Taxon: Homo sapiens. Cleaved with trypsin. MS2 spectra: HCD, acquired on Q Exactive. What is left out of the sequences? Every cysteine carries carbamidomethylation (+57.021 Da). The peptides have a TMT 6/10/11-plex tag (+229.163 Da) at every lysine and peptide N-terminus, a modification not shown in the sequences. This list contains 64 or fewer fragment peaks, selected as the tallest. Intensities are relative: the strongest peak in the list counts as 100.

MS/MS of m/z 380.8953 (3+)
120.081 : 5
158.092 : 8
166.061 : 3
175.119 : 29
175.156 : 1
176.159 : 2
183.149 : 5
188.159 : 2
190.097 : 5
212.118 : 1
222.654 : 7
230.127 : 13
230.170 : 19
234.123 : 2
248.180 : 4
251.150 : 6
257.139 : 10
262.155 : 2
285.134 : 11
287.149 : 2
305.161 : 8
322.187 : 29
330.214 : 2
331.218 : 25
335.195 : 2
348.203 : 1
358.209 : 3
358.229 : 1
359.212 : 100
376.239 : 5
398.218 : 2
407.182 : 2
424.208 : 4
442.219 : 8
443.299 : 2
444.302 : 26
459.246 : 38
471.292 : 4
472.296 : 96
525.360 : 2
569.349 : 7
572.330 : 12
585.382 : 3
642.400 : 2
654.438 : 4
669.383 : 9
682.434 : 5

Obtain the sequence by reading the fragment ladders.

Precursor m/z 380.8953, charge 3+, neutral mass 1139.664 Da.

y series, C-terminal end first, starting from the mass of water plus a proton (19.018):
y1 175.119: +156.101 = R
y2 322.187: +147.068 = F
y3 459.246: +137.059 = H
y4 572.330: +113.084 = L/I
y5 669.383: +97.053 = P
Subtract the last y ion from the whole peptide (MH+): 471.29 = a gap consistent with E + L/I, after taking off the terminal +229.16

The b series is read from the N-terminus and starts from a proton (1.007):
b1 359.212: +358.205 = E with the terminal +229.16
b2 472.296: +113.084 = L/I
b3 569.349: +97.053 = P
b4 682.434: +113.085 = L/I
Taking water and the last b ion from MH+ leaves 440.23 = a gap (residues unknown)

The spectrum is assigned to EIPLHFR, calculated mass 1139.665 Da. The steps do not tell L from I, so the letters chosen there are not shown by the ladders.

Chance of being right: 99%
Peak assignments: 359.21 b(1) | 472.30 b(2) | 459.25 y(3) | 322.19 y(2) | 175.12 y(1) | 444.30 a(2) | 331.22 a(1) | 230.17 cleaved tag | 230.13 y(3) 2+ | 572.33 y(4) | 285.13 int HF | 257.14 int HF-CO | 669.38 y(5) | 158.09 y(1)-NH3 | 305.16 y(2)-NH3 | 442.22 y(3)-NH3 | 569.35 b(3) | 251.15 int LH | 120.08 imm(F) | 682.43 b(4) | 654.44 a(4) | 335.20 y(5) 2+ | 398.22 int LHF | 348.20 int PLH